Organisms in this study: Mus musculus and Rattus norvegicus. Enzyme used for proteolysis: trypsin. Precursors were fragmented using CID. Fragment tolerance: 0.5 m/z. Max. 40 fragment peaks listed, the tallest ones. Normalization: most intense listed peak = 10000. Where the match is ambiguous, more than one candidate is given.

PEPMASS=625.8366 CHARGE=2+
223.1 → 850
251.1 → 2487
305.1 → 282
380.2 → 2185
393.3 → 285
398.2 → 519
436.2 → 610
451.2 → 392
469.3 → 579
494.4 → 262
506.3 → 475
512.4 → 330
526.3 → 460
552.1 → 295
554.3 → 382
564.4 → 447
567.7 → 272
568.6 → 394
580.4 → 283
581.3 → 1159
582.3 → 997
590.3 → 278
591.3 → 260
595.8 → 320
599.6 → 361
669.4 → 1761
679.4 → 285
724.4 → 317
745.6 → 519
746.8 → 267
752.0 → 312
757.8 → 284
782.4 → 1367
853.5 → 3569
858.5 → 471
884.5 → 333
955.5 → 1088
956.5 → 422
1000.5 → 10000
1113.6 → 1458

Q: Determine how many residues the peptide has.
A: Length: 10 residues.

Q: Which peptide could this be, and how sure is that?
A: HLFALYIMSR (0.99)

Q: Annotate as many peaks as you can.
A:
a2 223.1
b2 251.1
b3-H2O 380.2
y3 393.3
b3 398.2
b4-H2O 451.2
b4 469.3
y4 506.3
b5-H2O 564.4
y5 669.4
y6 782.4
y7 853.5
b7 858.5
y8 1000.5
y9 1113.6

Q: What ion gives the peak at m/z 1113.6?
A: The peak at m/z 1113.6 is y9: the last 9 residues (LFALYIMSR), charge 1+.

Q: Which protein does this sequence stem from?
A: Palmitoyl thioesterase CPT1C (Cpt1c, Q8BGD5, Mus musculus), residues 651 to 660; the same sequence is also encoded elsewhere (other genes: 1).

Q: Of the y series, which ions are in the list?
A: y3, y4, y5, y6, y7, y8 and y9.